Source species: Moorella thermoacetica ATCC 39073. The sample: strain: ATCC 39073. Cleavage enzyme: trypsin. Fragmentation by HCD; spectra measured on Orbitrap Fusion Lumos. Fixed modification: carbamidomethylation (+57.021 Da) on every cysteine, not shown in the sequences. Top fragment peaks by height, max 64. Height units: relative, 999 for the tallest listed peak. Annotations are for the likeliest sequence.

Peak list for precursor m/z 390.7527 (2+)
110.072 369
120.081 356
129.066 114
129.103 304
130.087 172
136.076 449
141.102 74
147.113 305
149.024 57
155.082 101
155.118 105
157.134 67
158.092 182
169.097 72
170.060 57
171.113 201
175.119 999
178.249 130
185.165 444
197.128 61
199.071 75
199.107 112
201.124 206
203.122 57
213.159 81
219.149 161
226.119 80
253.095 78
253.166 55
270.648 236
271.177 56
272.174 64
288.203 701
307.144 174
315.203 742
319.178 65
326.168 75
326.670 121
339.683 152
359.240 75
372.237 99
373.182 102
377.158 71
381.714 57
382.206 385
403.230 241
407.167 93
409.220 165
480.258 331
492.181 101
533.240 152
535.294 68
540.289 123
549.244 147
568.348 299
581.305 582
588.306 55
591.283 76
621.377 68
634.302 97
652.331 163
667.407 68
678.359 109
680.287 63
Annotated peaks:
147.113 y1
315.203 y3
568.348 y6
667.407 y7
213.159 b2
129.103 y1-H2O
130.087 y1-NH3
201.124 y2-NH3
185.165 a2
Best candidate: LVGPVPAK
Confidence: 98%
Mods: none | Chemical formula: C37H65N9O9 | Error: +0.4 ppm | Backbone bonds with an ion: 4 of 7 | Order not shown by the fragments: G3-V5, P6-A7
Probable second peptide in the scan: TPTASFR (2+, m/z 390.21): y1 175.119, b2 199.107, y3 409.220, y4 480.258, y5 581.305, y6 678.359